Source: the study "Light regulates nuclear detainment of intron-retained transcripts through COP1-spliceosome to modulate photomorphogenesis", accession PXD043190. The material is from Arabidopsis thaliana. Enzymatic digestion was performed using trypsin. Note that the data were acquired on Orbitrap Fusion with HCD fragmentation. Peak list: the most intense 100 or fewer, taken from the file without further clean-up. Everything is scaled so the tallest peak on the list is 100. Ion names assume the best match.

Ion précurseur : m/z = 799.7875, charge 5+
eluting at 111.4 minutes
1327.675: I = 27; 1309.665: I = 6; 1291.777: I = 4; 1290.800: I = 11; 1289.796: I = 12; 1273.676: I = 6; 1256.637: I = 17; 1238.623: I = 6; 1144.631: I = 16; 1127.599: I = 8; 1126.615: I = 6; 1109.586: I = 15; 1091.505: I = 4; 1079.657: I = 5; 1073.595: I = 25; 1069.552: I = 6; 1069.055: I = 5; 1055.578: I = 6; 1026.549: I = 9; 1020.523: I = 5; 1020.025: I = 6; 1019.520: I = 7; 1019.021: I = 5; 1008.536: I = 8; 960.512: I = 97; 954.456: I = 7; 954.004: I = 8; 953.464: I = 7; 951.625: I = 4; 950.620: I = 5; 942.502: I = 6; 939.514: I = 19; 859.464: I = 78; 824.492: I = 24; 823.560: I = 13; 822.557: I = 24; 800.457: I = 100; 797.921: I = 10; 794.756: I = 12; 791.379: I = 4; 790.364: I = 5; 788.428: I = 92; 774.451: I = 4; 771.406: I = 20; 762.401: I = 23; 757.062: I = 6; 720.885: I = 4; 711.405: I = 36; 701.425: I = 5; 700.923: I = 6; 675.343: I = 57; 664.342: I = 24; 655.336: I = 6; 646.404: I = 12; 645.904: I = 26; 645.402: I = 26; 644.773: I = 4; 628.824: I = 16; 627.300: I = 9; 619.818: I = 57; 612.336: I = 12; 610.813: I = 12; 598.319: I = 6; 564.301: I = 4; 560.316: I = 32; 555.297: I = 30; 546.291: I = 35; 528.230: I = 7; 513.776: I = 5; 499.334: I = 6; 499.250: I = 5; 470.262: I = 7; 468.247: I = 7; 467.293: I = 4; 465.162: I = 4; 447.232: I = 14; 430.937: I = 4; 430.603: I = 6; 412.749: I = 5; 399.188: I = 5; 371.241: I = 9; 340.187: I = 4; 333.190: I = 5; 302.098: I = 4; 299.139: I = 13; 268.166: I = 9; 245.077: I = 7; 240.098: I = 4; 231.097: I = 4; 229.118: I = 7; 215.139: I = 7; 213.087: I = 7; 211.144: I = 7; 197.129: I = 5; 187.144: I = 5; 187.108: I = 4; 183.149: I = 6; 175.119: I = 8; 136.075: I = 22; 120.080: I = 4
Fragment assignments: 175.119 -> y1 | 371.241 -> y3 | 499.334 -> y4 | 822.557 -> y7 | 950.620 -> y8 | 1079.657 -> y9 | 1289.796 -> y11 | 645.402 -> y11++ | 430.603 -> y11+++ | 1019.021 -> y17++ | 467.293 -> y8-NH3++ | 700.923 -> y12-NH3++ | 299.139 -> a2 | 136.075 -> imm. Y | 430.937 -> y11+++ isotope | 645.904 -> y11++ isotope | 646.404 -> y11++ 2nd isotope | 701.425 -> y12-NH3++ isotope | 823.560 -> y7 isotope | 951.625 -> y8 isotope | 1019.520 -> y17++ isotope | 1020.025 -> y17++ 2nd isotope | 1020.523 -> y17++ 3rd isotope | 1290.800 -> y11 isotope
Shortlist:
1. YYPTAEEVYGEDVETLVMDEDEQPLEQPIIKPVR (probable)
Modified residues: none; Error: -1.8 ppm; Share of listed intensity explained: 17%; Bonds covered: 8 of 33; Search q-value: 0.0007; Residues the ladder does not order: Y1-V17, M18-Q23, P24-L25, P28-I30, P32-V33